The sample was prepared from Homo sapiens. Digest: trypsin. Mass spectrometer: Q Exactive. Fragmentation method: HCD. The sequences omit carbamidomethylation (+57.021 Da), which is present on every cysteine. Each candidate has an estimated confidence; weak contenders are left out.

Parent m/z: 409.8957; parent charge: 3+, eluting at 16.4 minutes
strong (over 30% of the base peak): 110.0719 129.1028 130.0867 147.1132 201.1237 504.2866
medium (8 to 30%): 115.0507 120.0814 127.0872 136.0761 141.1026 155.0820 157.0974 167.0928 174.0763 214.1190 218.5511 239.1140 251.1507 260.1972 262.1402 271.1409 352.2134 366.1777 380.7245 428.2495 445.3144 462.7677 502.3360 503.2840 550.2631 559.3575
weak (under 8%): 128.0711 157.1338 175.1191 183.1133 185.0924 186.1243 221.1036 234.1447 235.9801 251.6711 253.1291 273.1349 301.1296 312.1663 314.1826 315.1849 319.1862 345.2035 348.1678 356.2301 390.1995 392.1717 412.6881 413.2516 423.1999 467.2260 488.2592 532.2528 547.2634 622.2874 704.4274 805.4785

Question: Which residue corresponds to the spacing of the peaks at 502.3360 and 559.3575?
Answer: The interval measures 57.0215 and matches glycine (G), residue mass 57.0215.

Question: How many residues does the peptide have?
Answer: Residues: 10.

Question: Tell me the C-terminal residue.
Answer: Lysine, written K.

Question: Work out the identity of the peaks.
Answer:
mz,ion
110.07,H immonium
129.10,y1-H2O+
130.09,y1-NH3+
147.11,y1+
201.12,a2+
251.67,y3++
260.20,y2+
348.17,b3-H2O+
366.18,b3+
413.25,int GK[GG]I
467.23,b4+
502.34,y3+
550.26,b5-H2O+
559.36,y4+

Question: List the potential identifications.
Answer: DIHTTTGK[GG]IK (99%)

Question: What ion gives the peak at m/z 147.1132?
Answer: m/z 147.1132 represents y1+, namely the last residue (K), charge 1+.

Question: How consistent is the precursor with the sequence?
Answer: The error is +2.7 ppm relative to the theoretical m/z of 409.8946.

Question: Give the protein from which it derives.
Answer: Phosphatidylserine synthase 1 (PTDSS1, P48651), residues 252 to 261.